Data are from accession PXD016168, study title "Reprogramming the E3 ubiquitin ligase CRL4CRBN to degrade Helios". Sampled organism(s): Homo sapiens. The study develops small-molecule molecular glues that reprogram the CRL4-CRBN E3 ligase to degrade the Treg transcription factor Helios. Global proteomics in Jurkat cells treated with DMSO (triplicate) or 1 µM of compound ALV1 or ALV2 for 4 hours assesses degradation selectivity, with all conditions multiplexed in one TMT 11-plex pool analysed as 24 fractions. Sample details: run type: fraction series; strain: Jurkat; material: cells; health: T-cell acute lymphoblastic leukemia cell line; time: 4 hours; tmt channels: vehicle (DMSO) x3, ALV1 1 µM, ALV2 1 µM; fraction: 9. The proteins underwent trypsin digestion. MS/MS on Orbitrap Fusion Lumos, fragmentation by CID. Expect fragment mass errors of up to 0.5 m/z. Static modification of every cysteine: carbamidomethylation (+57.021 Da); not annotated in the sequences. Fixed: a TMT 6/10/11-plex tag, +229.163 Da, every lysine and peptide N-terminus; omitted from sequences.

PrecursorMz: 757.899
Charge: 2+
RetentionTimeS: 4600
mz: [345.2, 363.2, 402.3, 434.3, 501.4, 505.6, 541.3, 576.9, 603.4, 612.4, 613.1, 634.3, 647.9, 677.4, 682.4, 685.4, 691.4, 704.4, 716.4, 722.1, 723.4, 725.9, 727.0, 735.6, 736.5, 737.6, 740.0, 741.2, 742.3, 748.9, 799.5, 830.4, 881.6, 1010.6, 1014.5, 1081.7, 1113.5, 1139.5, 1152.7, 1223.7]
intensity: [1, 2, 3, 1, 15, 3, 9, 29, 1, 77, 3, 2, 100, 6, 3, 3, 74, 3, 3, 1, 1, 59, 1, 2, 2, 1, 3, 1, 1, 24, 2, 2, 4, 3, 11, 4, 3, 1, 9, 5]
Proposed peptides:
1) TAVPSPVEAAAASD | 90%
Elemental formula: C62[13C]4H108N15[15N]O24
Theoretical neutral mass: 1513.7827 Da
Intensity explained: 18%
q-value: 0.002
Protein: N-alpha-acetyltransferase 30 (NAA30, Q147X3)
Protein positions: 148-161
Taxon: Homo sapiens
Measured neutral mass: 1513.783 Da
Assignments:
parent-H2O 2+ 748.9
b3 501.4
y11 1014.5
b10 1152.7
b11 1223.7
b9 1081.7
b7 881.6
y12 1113.5
b8 1010.6
b5 685.4
b2 402.3
y7 634.3
y4 363.2
y5 434.3